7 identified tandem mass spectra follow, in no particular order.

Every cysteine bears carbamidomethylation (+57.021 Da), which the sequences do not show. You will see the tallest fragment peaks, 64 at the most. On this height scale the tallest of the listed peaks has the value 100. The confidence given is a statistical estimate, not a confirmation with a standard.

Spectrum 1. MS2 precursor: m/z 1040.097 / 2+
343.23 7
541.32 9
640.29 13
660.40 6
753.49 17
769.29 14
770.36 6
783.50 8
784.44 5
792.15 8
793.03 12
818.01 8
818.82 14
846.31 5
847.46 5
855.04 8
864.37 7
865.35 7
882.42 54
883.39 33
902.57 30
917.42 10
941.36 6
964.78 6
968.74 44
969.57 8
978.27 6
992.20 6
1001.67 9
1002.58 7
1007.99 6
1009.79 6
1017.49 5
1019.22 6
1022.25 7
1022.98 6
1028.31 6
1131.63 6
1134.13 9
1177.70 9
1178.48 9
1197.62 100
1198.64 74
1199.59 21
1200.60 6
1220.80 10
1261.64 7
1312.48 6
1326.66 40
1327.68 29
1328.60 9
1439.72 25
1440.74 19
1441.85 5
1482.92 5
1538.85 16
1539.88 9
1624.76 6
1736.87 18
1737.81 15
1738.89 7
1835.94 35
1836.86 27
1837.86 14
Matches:
1) GEIAAVVLEPVVGNAGFIVPK	0.99
Fragment annotation:
y3+ 343.23
b6+ 541.32
b7+ 640.29
y6+ 660.40
b8+ 753.49
y17++ 855.04
b9-H2O+ 864.37
b9-NH3+ 865.35
b9+ 882.42
b9+ 13C 883.39
y9+ 902.57
y10+ 1001.67
y10+ 13C 1002.58
b12+ 1177.70
y12+ 1197.62
y12+ 13C 1198.64
y13+ 1326.66
y13+ 13C 1327.68
y14+ 1439.72
y14+ 13C 1440.74
y15+ 1538.85
y15+ 13C 1539.88
b18+ 1736.87
b18+ 13C 1737.81
b19+ 1835.94
b19+ 13C 1836.86

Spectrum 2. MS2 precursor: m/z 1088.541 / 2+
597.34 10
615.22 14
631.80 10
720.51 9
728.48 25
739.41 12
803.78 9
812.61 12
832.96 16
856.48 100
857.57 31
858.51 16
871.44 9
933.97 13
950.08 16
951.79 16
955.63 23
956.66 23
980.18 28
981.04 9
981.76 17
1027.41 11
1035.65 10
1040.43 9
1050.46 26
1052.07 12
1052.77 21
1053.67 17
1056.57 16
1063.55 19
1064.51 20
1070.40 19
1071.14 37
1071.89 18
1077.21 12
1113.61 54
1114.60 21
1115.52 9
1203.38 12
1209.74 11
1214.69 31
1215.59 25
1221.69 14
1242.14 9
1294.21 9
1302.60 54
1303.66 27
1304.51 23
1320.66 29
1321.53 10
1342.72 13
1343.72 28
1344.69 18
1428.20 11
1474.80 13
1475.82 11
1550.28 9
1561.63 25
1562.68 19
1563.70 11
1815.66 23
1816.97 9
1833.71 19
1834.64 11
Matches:
1) AIMISDAMETGTVQINSAPAR	0.99
Fragment annotation:
y6-H2O+ 597.34
y6+ 615.22
y7+ 728.48
y8+ 856.48
y8+ 13C 857.57
y9+ 955.63
y10+ 1056.57
b10+ 1063.55
y11+ 1113.61
y11+ 13C 1114.60
y12+ 1214.69
y12+ 13C 1215.59
b12+ 1221.69
b13-H2O+ 1302.60
b13-H2O+ 13C 1303.66
b13+ 1320.66
b13+ 13C 1321.53
y13+ 1343.72
y13+ 13C 1344.69
y14+ 1474.80
y14+ 13C 1475.82
b18-NH3+ 1816.97

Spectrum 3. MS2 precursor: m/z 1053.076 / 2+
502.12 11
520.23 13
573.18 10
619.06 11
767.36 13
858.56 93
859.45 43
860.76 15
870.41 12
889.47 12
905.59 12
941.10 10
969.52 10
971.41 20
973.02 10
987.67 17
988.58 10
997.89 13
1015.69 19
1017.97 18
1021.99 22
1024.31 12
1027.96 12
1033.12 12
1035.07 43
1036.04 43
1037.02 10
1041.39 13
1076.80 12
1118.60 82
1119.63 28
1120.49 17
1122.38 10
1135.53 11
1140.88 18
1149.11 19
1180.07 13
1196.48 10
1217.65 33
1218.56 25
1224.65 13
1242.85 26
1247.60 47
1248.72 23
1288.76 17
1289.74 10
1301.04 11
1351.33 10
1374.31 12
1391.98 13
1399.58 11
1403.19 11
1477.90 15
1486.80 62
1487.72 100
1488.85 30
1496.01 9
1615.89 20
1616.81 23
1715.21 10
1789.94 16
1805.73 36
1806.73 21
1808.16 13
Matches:
1) VYGAVEPTAVFIPLTQMLR	0.90
Fragment annotation:
y7+ 858.56
y7+ 13C 859.45
b9-H2O+ 870.41
b10-H2O+ 969.52
y8+ 971.41
y9+ 1118.60
y9+ 13C 1119.63
y10+ 1217.65
y10+ 13C 1218.56
b12+ 1247.60
b12+ 13C 1248.72
y11+ 1288.76
y11+ 13C 1289.74
y13+ 1486.80
y14+ 1615.89
y14+ 13C 1616.81
a17+ 1789.94

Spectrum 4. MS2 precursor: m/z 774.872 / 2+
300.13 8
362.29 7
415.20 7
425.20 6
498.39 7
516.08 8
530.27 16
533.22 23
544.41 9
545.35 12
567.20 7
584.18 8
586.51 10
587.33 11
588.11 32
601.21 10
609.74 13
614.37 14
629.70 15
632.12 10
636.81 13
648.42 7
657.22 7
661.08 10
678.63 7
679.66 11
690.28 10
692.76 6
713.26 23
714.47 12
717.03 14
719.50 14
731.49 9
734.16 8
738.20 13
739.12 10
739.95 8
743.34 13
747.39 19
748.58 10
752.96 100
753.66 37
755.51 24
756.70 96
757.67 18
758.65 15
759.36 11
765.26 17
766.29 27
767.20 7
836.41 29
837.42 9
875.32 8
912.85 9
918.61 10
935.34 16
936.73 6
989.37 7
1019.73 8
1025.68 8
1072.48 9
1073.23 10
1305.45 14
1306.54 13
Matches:
1) IYEAHVGMSSTEPK	0.90
Fragment annotation:
y12++ 636.81
y6+ 648.42
b6+ 713.26
y8+ 836.41
y8+ 13C 837.42
y9+ 935.34
y10+ 1072.48
b12+ 1305.45
b12+ 13C 1306.54

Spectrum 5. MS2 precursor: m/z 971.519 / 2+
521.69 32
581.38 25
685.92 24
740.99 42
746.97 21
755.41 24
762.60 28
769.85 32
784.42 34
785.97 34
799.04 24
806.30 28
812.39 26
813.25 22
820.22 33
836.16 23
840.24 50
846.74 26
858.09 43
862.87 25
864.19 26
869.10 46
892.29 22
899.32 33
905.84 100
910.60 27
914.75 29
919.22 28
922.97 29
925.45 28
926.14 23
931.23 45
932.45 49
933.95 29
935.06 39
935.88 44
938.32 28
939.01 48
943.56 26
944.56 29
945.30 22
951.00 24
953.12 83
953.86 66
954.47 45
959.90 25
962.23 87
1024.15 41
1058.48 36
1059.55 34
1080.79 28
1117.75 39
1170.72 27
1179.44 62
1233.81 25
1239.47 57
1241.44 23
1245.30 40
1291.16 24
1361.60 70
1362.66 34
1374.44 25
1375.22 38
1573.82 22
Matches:
1) IALALVGMDPTQQTQIDK	0.90
Fragment annotation:
b6+ 581.38
y8-H2O+ 943.56
y8-NH3+ 944.56
prec-H2O++ 962.23
y9+ 1058.48
y12+ 1361.60
y12+ 13C 1362.66
y14+ 1573.82

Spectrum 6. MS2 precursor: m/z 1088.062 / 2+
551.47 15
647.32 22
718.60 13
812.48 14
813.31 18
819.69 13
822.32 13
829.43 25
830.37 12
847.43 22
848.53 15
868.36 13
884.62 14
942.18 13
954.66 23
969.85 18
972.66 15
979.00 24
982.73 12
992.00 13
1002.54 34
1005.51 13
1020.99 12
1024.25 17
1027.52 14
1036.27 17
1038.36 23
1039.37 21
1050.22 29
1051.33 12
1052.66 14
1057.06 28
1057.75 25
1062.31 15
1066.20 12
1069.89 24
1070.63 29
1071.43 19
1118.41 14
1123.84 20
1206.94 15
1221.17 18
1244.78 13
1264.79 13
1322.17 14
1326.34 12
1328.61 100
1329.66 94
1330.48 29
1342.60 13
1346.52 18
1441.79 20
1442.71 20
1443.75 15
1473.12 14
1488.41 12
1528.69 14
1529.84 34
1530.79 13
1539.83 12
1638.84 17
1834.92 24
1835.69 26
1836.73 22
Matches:
1) NSFANLSLPLFSM(ox)AEPVPPK	0.90
Fragment annotation:
b6+ 647.32
b8-H2O+ 829.43
b8+ 847.43
b8+ 13C 848.53
y12+ 1328.61
y12+ 13C 1329.66
y13+ 1441.79
y13+ 13C 1442.71
y14+ 1528.69
b15+ 1638.84
b17+ 1834.92

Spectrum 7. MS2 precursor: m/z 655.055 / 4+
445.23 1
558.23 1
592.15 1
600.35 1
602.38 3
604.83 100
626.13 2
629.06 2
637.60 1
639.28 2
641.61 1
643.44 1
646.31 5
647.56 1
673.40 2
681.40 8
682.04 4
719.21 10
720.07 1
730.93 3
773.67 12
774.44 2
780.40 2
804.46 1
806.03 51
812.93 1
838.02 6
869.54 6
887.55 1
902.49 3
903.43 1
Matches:
1) DSPYLTHPVFNMYHTEHEMLR	0.90
Fragment annotation:
y16+++ 681.40
y17+++ 719.21
y11++ 730.93
y18+++ 773.67
y19+++ 806.03

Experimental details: Sample origin: Ceratopteris richardii. Digest: trypsin. Measurements were performed with Orbitrap Fusion as the instrument. Fragment tolerance: 0.5 m/z.